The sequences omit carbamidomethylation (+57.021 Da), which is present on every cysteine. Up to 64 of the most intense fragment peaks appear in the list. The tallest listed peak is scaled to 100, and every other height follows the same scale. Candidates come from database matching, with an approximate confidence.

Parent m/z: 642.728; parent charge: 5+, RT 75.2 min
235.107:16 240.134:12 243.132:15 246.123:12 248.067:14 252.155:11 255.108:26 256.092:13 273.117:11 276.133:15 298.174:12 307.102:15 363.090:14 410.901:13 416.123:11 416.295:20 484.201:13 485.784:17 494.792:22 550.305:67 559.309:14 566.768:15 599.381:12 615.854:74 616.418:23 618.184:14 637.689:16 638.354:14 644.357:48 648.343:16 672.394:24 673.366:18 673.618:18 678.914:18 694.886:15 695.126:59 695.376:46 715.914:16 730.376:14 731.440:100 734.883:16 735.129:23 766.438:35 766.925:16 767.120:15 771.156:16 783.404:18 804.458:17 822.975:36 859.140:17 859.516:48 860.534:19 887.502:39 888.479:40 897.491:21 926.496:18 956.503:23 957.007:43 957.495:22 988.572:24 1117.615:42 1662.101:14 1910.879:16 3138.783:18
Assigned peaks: y3 = 416.295, y5 = 616.418, y6 = 731.440, y8 = 988.572, y8^2 = 494.792, y9 = 1117.615, y9^2 = 559.309, y10^2 = 615.854, y10^3 = 410.901, y11^2 = 672.394, y12^2 = 715.914, y13^2 = 766.438, y14^2 = 822.975, y15^2 = 887.502, y16^3 = 637.689, y5-17 = 599.381, y8-18^2 = 485.784, y9-18^2 = 550.305, b3-18 = 256.092, b4-18 = 416.123, b6-18 = 618.184, int(EL) = 243.132, int(SC) = 248.067, int(FQ) = 276.133
Peptide matches:
* EGSCSDFQFKLHELTSLLEEKDSLIKR (99%)
Modifications: only the fixed ones | Calculated monoisotopic mass: 3208.6074 Da | Cleavages seen: 12 of 26 | Organism: Homo sapiens | Neutral mass: 3208.604 Da

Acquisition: The biological source of the sample is Homo sapiens. Peptides were produced with trypsin as the protease. For these spectra the fragmentation method was HCD.